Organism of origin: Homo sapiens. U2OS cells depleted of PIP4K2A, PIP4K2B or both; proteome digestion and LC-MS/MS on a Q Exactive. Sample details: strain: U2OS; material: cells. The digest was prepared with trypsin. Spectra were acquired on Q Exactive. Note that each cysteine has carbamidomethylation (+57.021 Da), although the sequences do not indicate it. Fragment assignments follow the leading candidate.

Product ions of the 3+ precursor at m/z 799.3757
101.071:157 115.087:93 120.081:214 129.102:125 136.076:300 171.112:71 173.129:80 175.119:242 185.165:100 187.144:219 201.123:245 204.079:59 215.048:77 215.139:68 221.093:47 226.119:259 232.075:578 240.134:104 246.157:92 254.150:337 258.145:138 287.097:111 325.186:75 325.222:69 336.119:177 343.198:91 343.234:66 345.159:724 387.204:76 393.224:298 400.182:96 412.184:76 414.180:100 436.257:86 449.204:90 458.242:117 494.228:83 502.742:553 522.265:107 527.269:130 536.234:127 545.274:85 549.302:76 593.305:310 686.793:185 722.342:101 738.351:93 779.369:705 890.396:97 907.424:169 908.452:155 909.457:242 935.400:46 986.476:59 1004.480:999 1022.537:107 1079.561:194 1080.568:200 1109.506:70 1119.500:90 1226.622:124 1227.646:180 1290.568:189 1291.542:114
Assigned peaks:
175.119	y1 +R
246.157	y2 +A
393.224	y3 +F
522.265	y4 +E
593.305	y5 +A
722.342	y6 +E
779.369	y7 +G
907.424	y8 +Q
1004.480	y9 +P
502.742	y9^2
1119.500	y10 +D
1290.568	y12 +GN
232.075	b2 +AC
345.159	b3 +L
458.242	b4 +I
545.274	b5 +S
890.396	y8-17
986.476	y9-18
494.228	y9-17^2
527.269	b5-18
204.079	a2
171.112	internal LG
173.129	internal IS-28
201.123	internal IS
221.093	internal GY
226.119	internal PQ
240.134	internal SLG-18
258.145	internal SLG
287.097	internal GND
336.119	internal GYD
387.204	internal CLI
400.182	internal DIGN
412.184	internal PQGE
449.204	internal LGYD
101.071	Q immonium
120.081	F immonium
136.076	Y immonium
Plausible peptides:
1. ACLISLGYDIGNDPQGEAEFAR (confidence 0.99)
Modifications: only the fixed ones; Share of listed intensity explained: 70%; Bonds covered: 15 of 21; From protein: Alpha-actinin-1 (ACTN1, P12814); Protein positions: 773-794; Precursor neutral mass: 2395.105 Da